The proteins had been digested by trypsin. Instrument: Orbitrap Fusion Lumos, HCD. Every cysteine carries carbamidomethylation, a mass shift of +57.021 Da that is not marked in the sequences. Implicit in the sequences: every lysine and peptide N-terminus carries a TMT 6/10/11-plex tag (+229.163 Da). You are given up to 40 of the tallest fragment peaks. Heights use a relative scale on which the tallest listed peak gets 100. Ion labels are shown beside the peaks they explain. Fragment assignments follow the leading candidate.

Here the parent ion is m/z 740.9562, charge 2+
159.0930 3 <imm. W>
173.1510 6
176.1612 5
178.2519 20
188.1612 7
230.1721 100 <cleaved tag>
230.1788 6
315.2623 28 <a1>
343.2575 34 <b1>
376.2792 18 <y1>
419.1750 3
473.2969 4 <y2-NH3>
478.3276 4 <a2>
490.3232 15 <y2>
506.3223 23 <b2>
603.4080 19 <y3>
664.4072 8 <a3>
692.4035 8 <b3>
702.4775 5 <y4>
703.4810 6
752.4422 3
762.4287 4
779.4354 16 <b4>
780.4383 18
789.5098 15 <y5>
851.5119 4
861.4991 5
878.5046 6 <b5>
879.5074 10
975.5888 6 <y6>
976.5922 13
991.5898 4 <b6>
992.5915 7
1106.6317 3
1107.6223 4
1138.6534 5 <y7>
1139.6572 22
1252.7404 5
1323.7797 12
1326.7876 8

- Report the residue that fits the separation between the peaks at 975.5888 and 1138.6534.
  Observed 163.0646, residue mass 163.0633, matched to tyrosine (Y).

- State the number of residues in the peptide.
  A total of 8 residues.

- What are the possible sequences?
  {"IYWSVLNK": 0.99}

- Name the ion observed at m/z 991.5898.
  The ion b6 accounts for m/z 991.5898: the first 6 residues (IYWSVL), charge 1+.

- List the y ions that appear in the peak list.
  y1, y2, y3, y4, y5, y6 and y7.

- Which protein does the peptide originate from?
  CTP synthase (pyrG, Q24MK9), residues 94 to 101.

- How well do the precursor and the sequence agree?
  Since the calculated m/z is 740.9500, the error works out to +8.3 ppm.